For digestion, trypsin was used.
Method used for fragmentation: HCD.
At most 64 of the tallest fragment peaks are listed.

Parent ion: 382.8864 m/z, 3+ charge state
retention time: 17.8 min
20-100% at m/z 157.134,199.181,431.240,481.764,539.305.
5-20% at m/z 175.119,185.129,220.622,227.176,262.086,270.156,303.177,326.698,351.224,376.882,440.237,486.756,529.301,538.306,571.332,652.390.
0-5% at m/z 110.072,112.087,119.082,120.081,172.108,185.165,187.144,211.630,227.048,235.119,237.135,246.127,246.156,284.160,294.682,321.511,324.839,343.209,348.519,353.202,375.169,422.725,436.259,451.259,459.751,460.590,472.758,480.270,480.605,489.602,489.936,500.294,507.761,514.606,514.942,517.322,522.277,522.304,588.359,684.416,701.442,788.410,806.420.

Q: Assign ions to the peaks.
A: {"175.12": "y1 +R", "517.32": "y4 +SVR", "588.36": "y5 +A", "294.68": "y5(2+)", "701.44": "y6 +L", "351.22": "y6(2+)", "431.24": "y7(2+) +C(cam)", "481.76": "y8(2+) +T", "321.51": "y8(3+)", "538.31": "y9(2+) +L", "185.13": "b2 +AL", "500.29": "y4-NH3", "571.33": "y5-NH3", "684.42": "y6-NH3", "422.73": "y7-NH3(2+)", "472.76": "y8-H2O(2+)", "529.30": "y9-H2O(2+)", "157.13": "a2", "376.88": "prec-H2O(3+)", "262.09": "internal-TC(cam)", "343.21": "internal-SVR", "375.17": "internal-LTC(cam)", "112.09": "Imm-R-NH3"}

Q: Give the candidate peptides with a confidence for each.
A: ALTC(cam)LASVRR 0.99